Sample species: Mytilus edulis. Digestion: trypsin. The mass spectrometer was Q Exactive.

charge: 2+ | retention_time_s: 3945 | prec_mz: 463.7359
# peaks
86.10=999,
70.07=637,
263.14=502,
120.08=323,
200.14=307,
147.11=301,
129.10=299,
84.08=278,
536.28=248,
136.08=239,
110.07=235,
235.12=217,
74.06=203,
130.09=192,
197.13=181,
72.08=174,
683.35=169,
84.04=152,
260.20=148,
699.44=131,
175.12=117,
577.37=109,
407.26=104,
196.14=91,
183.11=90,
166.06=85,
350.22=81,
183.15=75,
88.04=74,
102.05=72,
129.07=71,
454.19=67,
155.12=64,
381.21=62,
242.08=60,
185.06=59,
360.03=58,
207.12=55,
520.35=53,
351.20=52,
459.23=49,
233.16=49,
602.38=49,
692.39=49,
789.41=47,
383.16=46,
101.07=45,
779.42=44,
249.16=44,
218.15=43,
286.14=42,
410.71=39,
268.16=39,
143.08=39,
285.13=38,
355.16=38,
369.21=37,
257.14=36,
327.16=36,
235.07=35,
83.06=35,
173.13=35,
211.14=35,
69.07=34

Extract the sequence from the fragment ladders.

Precursor m/z = 463.7359, charge = 2+, neutral mass = 925.457 Da.

y series | from C-terminus | start H2O + H+ (19.018):
y1 147.11: +128.09 = K
y2 260.20: +113.09 = L/I
y3 407.26: +147.06 = F
y4 520.35: +113.09 = L/I
y5 577.37: +57.02 = G
y6 692.39: +115.02 = D
y7 779.42: +87.03 = S
The gap from the last y ion to the whole peptide (MH+) is 147.04, which corresponds to M(+15.99)

For the matched peptide, M[+15.9949]SDGLFLK, the calculated mass is 925.458 Da. The masses do not tell L from I, so that choice is not read from the ladders.

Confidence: 99%
Marked peaks: L/I immonium 86.10; F immonium 120.08; y1 147.11; y1-H2O 129.10; K-NH3 immonium 84.08; y1-NH3 130.09; y2 260.20; y5 577.37; y3 407.26; D immonium 88.04; y7-H2O 2+ 381.21; y4 520.35; y6 692.39; y7 779.42; int DGL 286.14; b2 235.07